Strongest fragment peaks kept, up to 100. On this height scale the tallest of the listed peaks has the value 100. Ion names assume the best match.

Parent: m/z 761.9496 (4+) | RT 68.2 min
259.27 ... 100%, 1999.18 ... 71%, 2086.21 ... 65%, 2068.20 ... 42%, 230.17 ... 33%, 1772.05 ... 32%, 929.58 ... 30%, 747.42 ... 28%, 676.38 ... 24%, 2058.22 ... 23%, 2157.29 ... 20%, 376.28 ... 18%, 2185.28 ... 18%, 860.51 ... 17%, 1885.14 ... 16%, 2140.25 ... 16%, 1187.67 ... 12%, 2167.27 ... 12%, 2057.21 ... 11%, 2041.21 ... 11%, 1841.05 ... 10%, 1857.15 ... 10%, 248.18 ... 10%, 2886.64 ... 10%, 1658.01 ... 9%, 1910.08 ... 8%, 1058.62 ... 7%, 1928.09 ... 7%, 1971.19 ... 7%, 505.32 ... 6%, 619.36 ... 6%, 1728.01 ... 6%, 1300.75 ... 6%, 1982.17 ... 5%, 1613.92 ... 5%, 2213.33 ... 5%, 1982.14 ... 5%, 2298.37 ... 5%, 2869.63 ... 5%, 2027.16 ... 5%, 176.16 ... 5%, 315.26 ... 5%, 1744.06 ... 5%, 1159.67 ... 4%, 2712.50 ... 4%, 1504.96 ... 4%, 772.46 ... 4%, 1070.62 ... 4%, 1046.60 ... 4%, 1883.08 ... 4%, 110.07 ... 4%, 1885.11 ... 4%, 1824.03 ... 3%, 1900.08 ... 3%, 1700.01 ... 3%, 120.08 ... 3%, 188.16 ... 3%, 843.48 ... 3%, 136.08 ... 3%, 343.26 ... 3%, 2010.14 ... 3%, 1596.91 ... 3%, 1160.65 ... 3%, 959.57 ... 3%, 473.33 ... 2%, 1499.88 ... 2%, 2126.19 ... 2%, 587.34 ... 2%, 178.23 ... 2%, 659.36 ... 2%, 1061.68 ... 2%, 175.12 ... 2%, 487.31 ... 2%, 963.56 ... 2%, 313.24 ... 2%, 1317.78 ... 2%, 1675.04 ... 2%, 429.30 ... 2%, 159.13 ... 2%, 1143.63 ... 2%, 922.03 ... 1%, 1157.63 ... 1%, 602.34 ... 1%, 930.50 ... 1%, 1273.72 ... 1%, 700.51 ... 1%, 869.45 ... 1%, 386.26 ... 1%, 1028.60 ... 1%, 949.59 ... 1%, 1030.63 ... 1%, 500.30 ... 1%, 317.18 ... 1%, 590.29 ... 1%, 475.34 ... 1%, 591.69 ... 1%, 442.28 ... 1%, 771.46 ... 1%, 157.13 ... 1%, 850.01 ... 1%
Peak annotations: y1 at 376.28; y2 at 505.32; y3 at 619.36; y4 at 676.38; y5 at 747.42; y6 at 860.51; y7 at 959.57; y8 at 1046.60; y9 at 1160.65; b1 at 343.26; b2 at 700.51; b4 at 929.58; b5 at 1058.62; b6 at 1187.67; b7 at 1300.75; b8 at 1658.01; b9 at 1772.05; b10 at 1885.14; b11 at 1999.18; b12 at 2086.21; b13 at 2185.28; b14 at 2298.37; y2-H2O at 487.31; y3-NH3 at 602.34; y4-NH3 at 659.36; y6-NH3 at 843.48; y8-H2O at 1028.60; y9-NH3 at 1143.63; y12-NH3 at 1728.01; b11-NH3 at 1982.14; b12-H2O at 2068.20; b13-H2O at 2167.27; a1 at 315.26; a5 at 1030.63; a6 at 1159.67; a9 at 1744.06; a10 at 1857.15; a11 at 1971.19; a12 at 2058.22; a13 at 2157.29; int. K[+229.1629]ND at 587.34; cleaved tag at 230.17
Best candidate: [+229.1629]-IK[+229.1629]NDEELK[+229.1629]NLNSVLAGNEK[+229.1629] (99%)
Error: +0.1 ppm | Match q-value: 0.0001 | Organism: Bacillus subtilis | Precursor neutral mass: 3043.769 Da

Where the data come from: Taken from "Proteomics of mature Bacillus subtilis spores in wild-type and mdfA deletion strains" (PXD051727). The sample was prepared from Bacillus subtilis PY79. Conditions of this sample: strain: PY79; material: mature spores; extract: high pH reversed-phase peptide fraction; fraction: 5. Proteins were subjected to digestion with trypsin. The mass spectrometer used for acquisition was Orbitrap Fusion.